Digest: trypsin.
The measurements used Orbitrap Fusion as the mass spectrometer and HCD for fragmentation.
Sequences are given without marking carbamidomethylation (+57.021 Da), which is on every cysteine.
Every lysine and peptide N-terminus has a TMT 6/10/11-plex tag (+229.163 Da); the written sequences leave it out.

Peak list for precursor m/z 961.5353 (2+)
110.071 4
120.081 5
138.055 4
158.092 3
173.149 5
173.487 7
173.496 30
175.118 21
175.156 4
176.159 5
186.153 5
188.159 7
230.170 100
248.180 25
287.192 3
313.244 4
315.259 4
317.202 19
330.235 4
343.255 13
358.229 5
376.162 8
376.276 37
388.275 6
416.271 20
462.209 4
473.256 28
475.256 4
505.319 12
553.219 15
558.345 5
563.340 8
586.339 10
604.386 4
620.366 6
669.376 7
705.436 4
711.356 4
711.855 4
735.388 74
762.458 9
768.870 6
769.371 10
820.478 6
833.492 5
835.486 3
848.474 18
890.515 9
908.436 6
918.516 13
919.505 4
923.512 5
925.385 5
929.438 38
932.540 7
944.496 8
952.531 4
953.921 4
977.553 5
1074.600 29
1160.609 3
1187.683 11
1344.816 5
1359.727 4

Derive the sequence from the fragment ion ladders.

Since the precursor at m/z 961.5353 has charge 2+, its neutral mass is 1921.056 Da.

y series, C-terminal end first, starting from the mass of water plus a proton (19.018):
y1 376.276: +357.258 = K(+229.16)
y2 505.319: +129.043 = E
y3 604.386: +99.067 = V
y4 705.436: +101.050 = T
y5 762.458: +57.022 = G
y6 833.492: +71.034 = A
y7 890.515: +57.023 = G
y8 977.553: +87.038 = S
y9 1074.600: +97.047 = P
y10 1187.683: +113.083 = L/I
y12 1359.727: +172.044 = a gap that may be D + G (this step gives no order)
Spacing between the final y ion and MH+: 562.34 = unidentified residues

Stepping through the b ions from the N-terminus, beginning from a proton (1.007):
b1 317.202: +316.195 = S with the terminal +229.16
b2 416.271: +99.069 = V
b3 563.340: +147.069 = F
b4 620.366: +57.026 = G
b5 735.388: +115.022 = D
b6 848.474: +113.086 = L/I
b(n) 1160.609: +312.135 = unidentified residues

SVFGDLPSGAGTVEK is the matched peptide, and its calculated mass is 1921.056 Da. The ladders do not distinguish L from I.

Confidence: 99%
Interpreted peaks: [(230.170, "tag ion"), (735.388, "b5+"), (376.276, "y1+"), (1074.600, "y9+"), (416.271, "b2+"), (317.202, "b1+"), (848.474, "b6+"), (505.319, "y2+"), (1187.683, "y10+"), (762.458, "y5+"), (890.515, "y7+"), (563.340, "b3+"), (620.366, "b4+"), (388.275, "a2+"), (820.478, "a6+"), (977.553, "y8+"), (120.081, "imm F"), (833.492, "y6+"), (1359.727, "y12+"), (604.386, "y3+"), (952.531, "prec-H2O++"), (705.436, "y4+"), (1160.609, "b10+")]